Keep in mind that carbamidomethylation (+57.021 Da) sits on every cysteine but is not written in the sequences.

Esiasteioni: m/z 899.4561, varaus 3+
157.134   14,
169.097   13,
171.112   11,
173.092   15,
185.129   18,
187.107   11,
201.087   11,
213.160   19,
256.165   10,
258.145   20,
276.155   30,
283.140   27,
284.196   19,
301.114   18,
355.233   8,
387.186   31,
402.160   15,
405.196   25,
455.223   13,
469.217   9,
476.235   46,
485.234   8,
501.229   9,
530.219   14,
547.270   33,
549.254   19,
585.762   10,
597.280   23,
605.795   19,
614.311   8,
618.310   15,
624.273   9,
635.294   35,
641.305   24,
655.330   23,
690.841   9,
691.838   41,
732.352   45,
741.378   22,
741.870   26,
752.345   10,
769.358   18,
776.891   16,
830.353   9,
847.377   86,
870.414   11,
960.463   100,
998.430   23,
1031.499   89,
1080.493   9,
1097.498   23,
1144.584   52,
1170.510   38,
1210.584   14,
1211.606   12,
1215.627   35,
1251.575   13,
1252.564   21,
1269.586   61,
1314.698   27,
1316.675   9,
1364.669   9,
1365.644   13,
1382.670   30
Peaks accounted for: 157.134 int(AL-28), 169.097 int(PA), 171.112 int(VA), 173.092 b2, 185.129 int(AL), 201.087 int(AE), 213.160 int(VI), 256.165 int(ALA), 258.145 y2-18, 276.155 y2, 283.140 int(PAN), 284.196 int(IVA), 301.114 int(GQD), 355.233 int(VALA), 387.186 y3-18, 402.160 int(TGQD), 405.196 y3, 455.223 b5, 469.217 int(PANW), 476.235 y4, 547.270 y5, 597.280 int(PANWQ), 618.310 y6, 624.273 b6-17, 641.305 b6, 732.352 y7, 769.358 b7, 830.353 y8-17, 847.377 y8, 870.414 b8, 960.463 y9, 1031.499 y10, 1144.584 y11, 1170.510 b11, 1215.627 y12, 1251.575 b12-18, 1252.564 b12-17, 1269.586 b12, 1314.698 y13, 1364.669 b13-18, 1365.644 b13-17, 1382.670 b13
Candidate sequences:
1. ATPANWQTGQDVIVALALDNAAAEEK, 99%
Modified residues: none | Elemental formula: C117H186N32O41 | Precursor error: +0.4 ppm | Cleavages seen: 19 of 25 | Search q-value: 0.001 | Source protein: Alkyl hydroperoxide reductase C (SPO3383, Q5LN29) | Protein positions: 174-199 | Taxon: Ruegeria pomeroyi | Observed mass: 2695.346 Da | Cleavage: one end was not made by the enzyme

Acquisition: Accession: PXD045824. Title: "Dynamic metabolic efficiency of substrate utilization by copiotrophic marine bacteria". The study's record names Alteromonas macleodii and Ruegeria pomeroyi DSS-3. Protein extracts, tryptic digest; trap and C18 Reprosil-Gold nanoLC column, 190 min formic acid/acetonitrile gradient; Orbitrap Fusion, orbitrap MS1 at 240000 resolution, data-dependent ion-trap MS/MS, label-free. Peptides were produced with trypsin as the protease. The instrument in this experiment was Orbitrap Fusion.